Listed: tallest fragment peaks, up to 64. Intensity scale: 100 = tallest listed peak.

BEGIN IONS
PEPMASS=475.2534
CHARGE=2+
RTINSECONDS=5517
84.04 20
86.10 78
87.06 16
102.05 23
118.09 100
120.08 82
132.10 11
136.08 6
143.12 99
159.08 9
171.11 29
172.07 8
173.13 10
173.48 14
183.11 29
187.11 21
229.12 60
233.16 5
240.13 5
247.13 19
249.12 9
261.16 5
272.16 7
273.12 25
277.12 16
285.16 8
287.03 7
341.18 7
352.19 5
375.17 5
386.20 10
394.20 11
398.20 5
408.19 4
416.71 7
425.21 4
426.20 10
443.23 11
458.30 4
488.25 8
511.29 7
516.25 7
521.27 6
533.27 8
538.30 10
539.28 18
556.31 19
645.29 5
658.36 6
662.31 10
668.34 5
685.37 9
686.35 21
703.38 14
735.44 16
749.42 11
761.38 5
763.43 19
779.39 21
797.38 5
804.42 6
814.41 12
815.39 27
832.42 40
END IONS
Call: GITGNLFEV (very high)
Formula: C43H68N10O14
Precursor mass error: +0.6 ppm
Bonds covered: 6 of 8
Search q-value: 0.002
Order taken from the database: G1-I2, G4-N5
Fragment matches: 84.04 imm. E-H2O, 86.10 imm. L/I, 87.06 imm. N, 102.05 imm. E, 118.09 y1+, 120.08 imm. F, 143.12 a2+, 159.08 int(TG), 171.11 b2+, 172.07 int(GN), 229.12 y2-H2O+, 233.16 int(LF-CO), 247.13 y2+, 249.12 int(FE-CO), 261.16 int(LF), 272.16 b3+, 273.12 int(TGN), 277.12 int(FE), 285.16 int(GNL), 386.20 int(ITGN), 394.20 y3+, 425.21 b5-H2O+, 426.20 b5-NH3+, 443.23 b5+, 538.30 b6-H2O+, 539.28 b6-NH3+, 556.31 b6+, 685.37 b7-H2O+, 686.35 b7-NH3+, 703.38 b7+, 761.38 y7-H2O+, 779.39 y7+, 804.42 a8+, 814.41 b8-H2O+, 815.39 b8-NH3+, 832.42 b8+

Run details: The specimen is from Homo sapiens. The sample: run type: fraction series; strain: SK-N-MC expressing HLA-A*02:01; material: cells; health: Ewing sarcoma; treatment: interferon gamma; dose: 100 IU/mL; time: 24 h; extract: HLA class I peptides (bb7.2 immunoprecipitation); fraction: 8. Prep note: protease digestion skipped. Data were collected with HCD fragmentation on Orbitrap Fusion.